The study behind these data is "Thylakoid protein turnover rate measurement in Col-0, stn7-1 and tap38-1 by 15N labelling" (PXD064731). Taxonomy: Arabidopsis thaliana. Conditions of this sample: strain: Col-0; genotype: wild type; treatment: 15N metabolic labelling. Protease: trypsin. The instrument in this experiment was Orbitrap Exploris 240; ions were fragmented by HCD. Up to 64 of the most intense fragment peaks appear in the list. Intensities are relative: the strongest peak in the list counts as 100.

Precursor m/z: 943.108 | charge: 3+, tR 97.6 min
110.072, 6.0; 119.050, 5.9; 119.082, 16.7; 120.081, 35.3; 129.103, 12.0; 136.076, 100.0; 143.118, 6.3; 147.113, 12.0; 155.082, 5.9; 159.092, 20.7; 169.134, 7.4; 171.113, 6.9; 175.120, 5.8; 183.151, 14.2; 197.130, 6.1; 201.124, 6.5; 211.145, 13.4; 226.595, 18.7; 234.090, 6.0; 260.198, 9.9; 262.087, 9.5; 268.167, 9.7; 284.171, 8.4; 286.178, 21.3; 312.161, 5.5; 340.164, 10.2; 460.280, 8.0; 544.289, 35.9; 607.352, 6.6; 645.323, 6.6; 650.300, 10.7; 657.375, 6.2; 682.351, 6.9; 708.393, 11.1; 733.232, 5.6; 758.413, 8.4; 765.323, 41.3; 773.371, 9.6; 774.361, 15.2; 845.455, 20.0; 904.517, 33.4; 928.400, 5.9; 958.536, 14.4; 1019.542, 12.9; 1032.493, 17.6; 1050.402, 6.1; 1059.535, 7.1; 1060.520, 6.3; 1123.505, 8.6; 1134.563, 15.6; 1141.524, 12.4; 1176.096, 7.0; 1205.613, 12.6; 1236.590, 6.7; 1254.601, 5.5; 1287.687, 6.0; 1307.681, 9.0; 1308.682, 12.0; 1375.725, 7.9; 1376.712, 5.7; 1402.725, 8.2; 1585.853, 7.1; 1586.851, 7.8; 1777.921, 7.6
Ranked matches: {"TC(+57.02)DGMDAWIFDIDDTLLSTIPYHK": "90%"}
Elemental formula: C126H187N29O41S2
Matched intensity: 40%
Cleavages seen: 11 of 23
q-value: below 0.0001
Precursor neutral mass: 2826.302 Da
Order not fixed by the main ion series: T1-C2, D3-I9, F10-I12, D14-L16, P21-Y22
Assignments:
* 147.113 = y1
* 284.171 = y2
* 544.289 = y4
* 657.375 = y5
* 758.413 = y6
* 845.455 = y7
* 958.536 = y8
* 1287.687 = y11
* 1402.725 = y12
* 1777.921 = y15
* 262.087 = b2
* 1050.402 = b9
* 129.103 = y1-18
* 733.232 = b7-18
* 234.090 = a2
* 110.072 = H immonium
* 120.081 = F immonium
* 136.076 = Y immonium
* 159.092 = W immonium
Probably mixed in: INGLDGVGEGNDLYPGGQYFDPLGLADDPVTFAELK (4+, m/z 942.46): y2 260.198, y4 460.280, y6 708.393, y8 904.517, y9 1019.542, y11 1205.613, b13 1254.601, y15 1585.853